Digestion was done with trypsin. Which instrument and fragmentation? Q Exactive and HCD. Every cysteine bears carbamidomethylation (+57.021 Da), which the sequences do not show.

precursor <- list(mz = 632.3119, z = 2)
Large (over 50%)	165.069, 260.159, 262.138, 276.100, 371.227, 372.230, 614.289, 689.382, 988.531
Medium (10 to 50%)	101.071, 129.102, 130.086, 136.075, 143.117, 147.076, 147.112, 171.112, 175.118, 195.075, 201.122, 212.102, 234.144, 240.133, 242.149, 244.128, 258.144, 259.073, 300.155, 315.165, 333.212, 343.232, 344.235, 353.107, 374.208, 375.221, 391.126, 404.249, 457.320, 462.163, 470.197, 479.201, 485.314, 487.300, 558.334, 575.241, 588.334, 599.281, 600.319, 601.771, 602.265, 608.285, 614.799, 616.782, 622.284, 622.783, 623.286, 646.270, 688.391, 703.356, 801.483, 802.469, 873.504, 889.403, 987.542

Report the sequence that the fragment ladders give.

Precursor (2+) at m/z 632.3119: neutral mass 1262.609 Da.

y ladder as read from the C-terminus, with water plus a proton (19.018) as the base:
y1 147.112: +128.094 = K
y2 262.138: +115.026 = a mass that would fit D
y3 375.221: +113.083 = L/I
y5 588.334: +213.113 = tentatively G + R, or N + V, order unknown
y6 689.382: +101.048 = T
y7 802.469: +113.087 = L/I
y8 873.504: +71.035 = A
y9 988.531: +115.027 = D
Intact peptide (MH+) less the final y ion: 275.09 = tentatively M(+15.99) + Q, order unknown

From a start of one proton (1.007), the b ions read from the N-terminal end:
b2 276.100: +275.093 = tentatively M(+15.99) + Q, order unknown
b3 391.126: +115.026 = D
b4 462.163: +71.037 = A
b5 575.241: +113.078 = L/I
b? 889.403: +314.162 = tentatively K + W, order unknown
From the last b ion up to MH+ less water: 356.20 = a stretch of undetermined residues

The steps fix [275.093]DALT[213.113]L[115.026]K, where a mass stands for residues that they leave open. Read L as L or I.

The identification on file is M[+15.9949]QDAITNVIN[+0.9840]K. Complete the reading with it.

275.093 Da is M[+15.9949]Q, whose residues add up to 275.094.
213.113 Da is NV, whose residues add up to 213.111.
115.026 Da is N[+0.9840], whose residues add up to 115.027.
Peptide mass: 1262.618 Da (calculated).

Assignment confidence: very high, 99%
Peak identities: 101.071: imm(Q) | 129.102: y1-H2O | 130.086: y1-NH3 | 147.112: y1 | 212.102: b2-CH4SO | 244.128: y2-H2O | 259.073: b2-NH3 | 262.138: y2 | 276.100: b2 | 300.155: DAI internal | 315.165: TNV internal | 375.221: y3 | 391.126: b3 | 462.163: b4 | 575.241: b5 | 588.334: y5 | 600.319: precursor-CH4SO++ | 689.382: y6 | 802.469: y7 | 873.504: y8 | 889.403: b8 | 988.531: y9